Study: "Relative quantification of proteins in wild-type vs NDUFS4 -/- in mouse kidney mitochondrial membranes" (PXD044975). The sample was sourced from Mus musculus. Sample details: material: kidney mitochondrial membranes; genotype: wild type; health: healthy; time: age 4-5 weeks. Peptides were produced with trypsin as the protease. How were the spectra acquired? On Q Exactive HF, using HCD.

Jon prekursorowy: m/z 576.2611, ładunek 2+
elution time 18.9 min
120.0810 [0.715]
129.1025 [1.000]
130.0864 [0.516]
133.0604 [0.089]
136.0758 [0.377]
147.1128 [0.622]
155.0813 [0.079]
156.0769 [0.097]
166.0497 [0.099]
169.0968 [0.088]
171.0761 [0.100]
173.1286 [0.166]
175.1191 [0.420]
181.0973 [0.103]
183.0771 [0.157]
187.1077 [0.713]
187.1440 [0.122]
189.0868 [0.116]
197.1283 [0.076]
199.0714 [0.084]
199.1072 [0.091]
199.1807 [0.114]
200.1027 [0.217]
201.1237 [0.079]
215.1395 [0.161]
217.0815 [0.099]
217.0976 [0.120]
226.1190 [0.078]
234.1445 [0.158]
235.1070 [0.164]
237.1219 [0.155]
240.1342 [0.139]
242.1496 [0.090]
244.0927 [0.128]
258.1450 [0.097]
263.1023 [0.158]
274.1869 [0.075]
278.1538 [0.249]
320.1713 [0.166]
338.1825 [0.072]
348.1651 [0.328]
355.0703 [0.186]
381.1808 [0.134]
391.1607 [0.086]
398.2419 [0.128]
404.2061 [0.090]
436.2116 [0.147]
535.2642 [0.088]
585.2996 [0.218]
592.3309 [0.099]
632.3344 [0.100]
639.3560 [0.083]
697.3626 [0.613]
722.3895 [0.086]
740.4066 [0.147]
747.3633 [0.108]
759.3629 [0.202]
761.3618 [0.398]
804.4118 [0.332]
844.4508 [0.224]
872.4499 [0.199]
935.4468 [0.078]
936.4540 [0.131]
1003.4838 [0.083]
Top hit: FDQPENM(+15.99)VR
Certainty: 70%
Neutral mass: 1150.508 Da
Peak assignments: F immonium 120.0810; y1 175.1191; a2 235.1070; b2 263.1023; y2 274.1869; y6^2 381.1808; b3 391.1607; y7-H2O^2 436.2116; y4 535.2642; y6-CH4SO 697.3626; y6 761.3618